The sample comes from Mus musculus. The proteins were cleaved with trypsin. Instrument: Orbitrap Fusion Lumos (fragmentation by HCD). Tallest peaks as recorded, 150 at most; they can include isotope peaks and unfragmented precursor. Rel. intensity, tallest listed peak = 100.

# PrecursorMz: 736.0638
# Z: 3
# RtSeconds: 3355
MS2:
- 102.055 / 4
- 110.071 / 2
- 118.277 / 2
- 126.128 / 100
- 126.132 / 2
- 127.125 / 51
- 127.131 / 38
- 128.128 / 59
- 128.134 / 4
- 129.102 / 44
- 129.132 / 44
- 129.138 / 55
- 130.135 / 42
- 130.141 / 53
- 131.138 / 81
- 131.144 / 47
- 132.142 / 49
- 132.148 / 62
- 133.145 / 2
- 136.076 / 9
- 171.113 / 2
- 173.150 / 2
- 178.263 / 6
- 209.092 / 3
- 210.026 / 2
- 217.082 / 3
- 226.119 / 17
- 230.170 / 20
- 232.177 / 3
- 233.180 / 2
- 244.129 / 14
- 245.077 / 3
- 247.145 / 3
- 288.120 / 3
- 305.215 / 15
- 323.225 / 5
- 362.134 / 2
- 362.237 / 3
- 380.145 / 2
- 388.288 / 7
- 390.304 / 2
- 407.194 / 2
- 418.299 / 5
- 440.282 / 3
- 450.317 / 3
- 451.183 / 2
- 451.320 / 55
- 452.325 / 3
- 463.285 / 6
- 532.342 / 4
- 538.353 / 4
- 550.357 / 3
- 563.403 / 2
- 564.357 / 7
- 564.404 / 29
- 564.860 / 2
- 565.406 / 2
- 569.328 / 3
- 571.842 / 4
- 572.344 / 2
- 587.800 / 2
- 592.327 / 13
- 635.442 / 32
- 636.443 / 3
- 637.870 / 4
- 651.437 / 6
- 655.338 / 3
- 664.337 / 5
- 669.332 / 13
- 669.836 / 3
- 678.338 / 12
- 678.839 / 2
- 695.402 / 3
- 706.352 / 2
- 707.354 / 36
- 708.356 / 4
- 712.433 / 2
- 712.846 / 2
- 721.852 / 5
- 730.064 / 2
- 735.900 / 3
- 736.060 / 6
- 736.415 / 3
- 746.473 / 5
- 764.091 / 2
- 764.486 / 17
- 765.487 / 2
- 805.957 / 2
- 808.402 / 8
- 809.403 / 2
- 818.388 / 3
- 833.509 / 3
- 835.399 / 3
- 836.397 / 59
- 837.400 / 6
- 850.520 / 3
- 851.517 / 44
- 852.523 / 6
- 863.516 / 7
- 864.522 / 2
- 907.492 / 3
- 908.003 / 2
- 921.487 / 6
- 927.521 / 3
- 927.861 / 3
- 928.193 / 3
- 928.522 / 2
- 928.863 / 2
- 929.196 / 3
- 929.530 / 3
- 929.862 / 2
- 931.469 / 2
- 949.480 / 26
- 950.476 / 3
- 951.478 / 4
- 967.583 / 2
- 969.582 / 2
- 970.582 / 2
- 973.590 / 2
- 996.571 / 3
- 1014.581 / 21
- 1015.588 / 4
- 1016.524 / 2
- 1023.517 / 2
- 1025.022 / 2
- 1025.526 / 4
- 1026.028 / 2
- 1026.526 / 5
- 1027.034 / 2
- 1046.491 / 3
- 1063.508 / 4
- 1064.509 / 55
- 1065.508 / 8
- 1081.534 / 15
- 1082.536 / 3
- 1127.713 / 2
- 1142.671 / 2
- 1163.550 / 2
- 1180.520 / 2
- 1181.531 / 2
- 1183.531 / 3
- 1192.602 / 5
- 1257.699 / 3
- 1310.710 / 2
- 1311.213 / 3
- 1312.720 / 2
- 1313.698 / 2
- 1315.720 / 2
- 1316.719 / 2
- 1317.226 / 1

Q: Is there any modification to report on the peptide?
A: Yes, it carries a TMTpro tag on K8 and a TMTpro tag on K14.

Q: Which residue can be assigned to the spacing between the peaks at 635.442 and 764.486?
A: The distance between the peaks is 129.044, which fits the residue mass of glutamate (E), 129.043.

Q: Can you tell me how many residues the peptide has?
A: It has 14 residues.

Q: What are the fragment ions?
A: 102.06: imm E, 126.13: tag reporter, 126.13: tag reporter, 127.13: tag reporter, 127.13: tag reporter, 128.13: tag reporter, 128.13: tag reporter, 129.13: tag reporter, 129.14: tag reporter, 130.14: tag reporter, 130.14: tag reporter, 131.14: tag reporter, 131.14: tag reporter, 132.14: tag reporter, 132.15: tag reporter, 133.15: tag reporter, 136.08: imm Y, 288.12: b3+, 305.22: tag ion, 362.13: int. YSE-H2O, 380.15: int. YSE, 451.18: int. YSEA, 451.32: y1+, 452.33: y1+ isotope, 564.40: y2+, 565.41: y2+ isotope, 587.80: b8-H2O++, 635.44: y3+, 636.44: y3+ isotope, 669.33: b9-H2O++, 669.84: b9-H2O++ isotope, 678.34: b9++, 678.84: b9++ isotope, 712.85: b10-H2O++, 721.85: b10++, 730.06: p-H2O+++, 736.06: p+++, 746.47: y4-H2O+, 764.49: y4+, 765.49: y4+ isotope, 833.51: y5-H2O+, 851.52: y5+, 852.52: y5+ isotope, 996.57: y6-H2O+, 1014.58: y6+, 1015.59: y6+ isotope, 1192.60: b8+

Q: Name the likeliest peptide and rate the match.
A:
- GTEDELDK[+304.2071]YSEALK[+304.2071], probability 99%

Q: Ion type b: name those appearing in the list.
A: b3, b8, b9 and b10.

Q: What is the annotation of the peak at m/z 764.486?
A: What appears at m/z 764.486 is y4+, namely the last 4 residues (EALK), charge 1+.

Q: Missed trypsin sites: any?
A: Yes, 1: after K8.

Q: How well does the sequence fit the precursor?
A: The theoretical m/z is 736.0627, which gives an error of +1.5 ppm.